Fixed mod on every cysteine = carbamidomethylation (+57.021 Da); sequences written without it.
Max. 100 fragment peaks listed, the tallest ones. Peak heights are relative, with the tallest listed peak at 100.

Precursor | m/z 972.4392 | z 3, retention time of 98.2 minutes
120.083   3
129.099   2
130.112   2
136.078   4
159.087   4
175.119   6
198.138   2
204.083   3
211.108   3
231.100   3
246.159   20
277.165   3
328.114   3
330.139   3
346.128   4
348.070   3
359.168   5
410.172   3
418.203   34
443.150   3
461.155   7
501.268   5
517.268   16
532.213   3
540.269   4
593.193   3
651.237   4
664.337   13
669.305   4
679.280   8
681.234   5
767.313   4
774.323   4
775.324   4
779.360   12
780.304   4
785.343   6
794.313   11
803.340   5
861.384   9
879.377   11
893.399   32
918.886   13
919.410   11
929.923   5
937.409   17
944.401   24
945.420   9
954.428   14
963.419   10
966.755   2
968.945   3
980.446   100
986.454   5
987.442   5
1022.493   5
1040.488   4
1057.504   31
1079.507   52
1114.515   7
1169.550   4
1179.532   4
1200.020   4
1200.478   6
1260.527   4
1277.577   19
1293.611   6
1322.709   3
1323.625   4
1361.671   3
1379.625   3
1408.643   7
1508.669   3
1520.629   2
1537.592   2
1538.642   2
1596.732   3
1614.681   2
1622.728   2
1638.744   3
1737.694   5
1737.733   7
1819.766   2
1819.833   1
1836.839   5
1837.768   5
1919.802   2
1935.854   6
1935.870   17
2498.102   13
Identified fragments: 175.119 (y_1 +R) | 246.159 (y_2 +A) | 418.203 (y_4 +GD) | 517.268 (y_5 +V) | 664.337 (y_6 +F) | 779.360 (y_7 +D) | 893.399 (y_8 +N) | 980.446 (y_9 +S) | 1079.507 (y_10 +V) | 540.269 (y_10^2) | 1293.611 (y_12 +DV) | 1408.643 (y_13 +D) | 1638.744 (y_15 +TE) | 929.923 (y_17^2 +GY) | 986.454 (y_18^2 +L) | 774.323 (b_8) | 944.401 (b_10 +GI) | 1057.504 (b_11 +L) | 1114.515 (b_12 +G) | 1277.577 (b_13 +Y) | 1622.728 (b_16 +TED) | 1737.733 (b_17 +D) | 1935.870 (b_19 +VV) | 2498.102 (b_24) | 963.419 (y_9-17) | 1520.629 (y_14-17) | 1040.488 (b_11-17) | 1819.766 (b_18-17) | 966.755 (p-17^3) | 231.100 (internal TE) | 328.114 (internal TED-18) | 346.128 (internal TED) | 461.155 (internal TEDD) | 120.083 (imm. F) | 136.078 (imm. Y)
Sequence: AASEGPM[Oxidation]NGILGYTEDDVVSNDFVGDAR
Match confidence: 0.99
Not ruled out: none close
Modified residues: oxidation on M7; Formula: C122H187N33O48S; Theoretical neutral mass: 2914.2927 Da; Precursor error: +1.1 ppm; Intensity explained: 64%; Cleavages seen: 17 of 27; Observed mass: 2914.296 Da

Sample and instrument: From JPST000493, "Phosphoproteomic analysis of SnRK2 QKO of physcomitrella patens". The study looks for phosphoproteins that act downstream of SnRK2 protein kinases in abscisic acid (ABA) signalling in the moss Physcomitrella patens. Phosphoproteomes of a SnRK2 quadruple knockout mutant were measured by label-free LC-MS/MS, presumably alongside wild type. Sample details: organism: Physcomitrella patens. enzyme=trypsin. The instrument in this experiment was TripleTOF 5600.